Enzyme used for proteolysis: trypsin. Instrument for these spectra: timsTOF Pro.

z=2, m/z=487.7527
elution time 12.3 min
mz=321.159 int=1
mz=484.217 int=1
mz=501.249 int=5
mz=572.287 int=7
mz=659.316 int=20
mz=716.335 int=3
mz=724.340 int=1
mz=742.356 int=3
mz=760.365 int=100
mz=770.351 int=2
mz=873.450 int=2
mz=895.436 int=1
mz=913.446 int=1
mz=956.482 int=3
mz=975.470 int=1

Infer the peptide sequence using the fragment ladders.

Precursor m/z 487.7527 at 2+ works out to 973.491 Da neutral mass.

y series, read from the C-terminus, starting from water plus a proton (19.018):
y(n) 501.249: +482.231 = a gap (residues unknown)
y(n) 572.287: +71.038 = A
y(n) 659.316: +87.029 = S
y(n) 760.365: +101.049 = T
y(n) 873.450: +113.085 = L/I
Step from the last y ion to MH+: 101.05 = T

Putting the steps together: TLTSA(482.231 Da). This is not a full sequence. I and L are not distinguished.

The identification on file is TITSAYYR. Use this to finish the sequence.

Gap 482.231 -> YYR (482.228)
The whole peptide comes to 973.487 Da, against 973.491 measured.

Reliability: confident, 99%
Interpreted peaks: 321.159 -> y2-NH3 | 484.217 -> y3-NH3 | 501.249 -> y3 | 572.287 -> y4 | 659.316 -> y5 | 742.356 -> y6-H2O | 760.365 -> y6 | 873.450 -> y7